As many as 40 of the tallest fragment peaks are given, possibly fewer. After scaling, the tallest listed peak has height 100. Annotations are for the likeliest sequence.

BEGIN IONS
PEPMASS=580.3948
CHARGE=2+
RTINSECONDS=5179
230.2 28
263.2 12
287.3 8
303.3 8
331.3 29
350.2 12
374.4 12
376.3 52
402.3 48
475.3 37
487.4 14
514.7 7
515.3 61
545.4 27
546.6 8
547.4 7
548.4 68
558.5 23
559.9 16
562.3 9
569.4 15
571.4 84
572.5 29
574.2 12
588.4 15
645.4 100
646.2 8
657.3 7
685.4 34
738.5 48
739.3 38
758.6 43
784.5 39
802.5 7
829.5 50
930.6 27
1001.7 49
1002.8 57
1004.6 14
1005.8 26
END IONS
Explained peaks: y1+ = 376.3 | y2+ = 475.3 | y3+ = 588.4 | y4+ = 645.4 | y5+ = 758.6 | y6+ = 829.5 | b1+ = 331.3 | b2+ = 402.3 | b3+ = 515.3 | b5+ = 685.4 | b6+ = 784.5 | a1+ = 303.3 | a2+ = 374.4 | a3+ = 487.4 | prec-H2O++ = 571.4 | y4+ M+1 = 646.2
Call: [+229.1629]-TAIGLVK[+229.1629]
Est. probability: 0.99
Elemental formula: C48[13C]8H100N10[15N]2O13
Calculated mass: 1158.7742 Da
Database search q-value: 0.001
Protein match: Cation diffusion facilitator 1 (PAPYR_4865, A0ABQ8UJA6)
Precursor neutral mass: 1158.775 Da
Stretches of unproven order: none

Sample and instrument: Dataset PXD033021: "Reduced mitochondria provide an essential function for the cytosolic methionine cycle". The specimen is from Paratrimastix pyriformis. Experimental condition: material: cells; tmt channels: differential centrifugation subcellular fractions (LOPIT). The proteins had been digested by trypsin. Instrument: Orbitrap Fusion; fragmentation: CID. The fragment scans are low resolution (about ±0.5 m/z).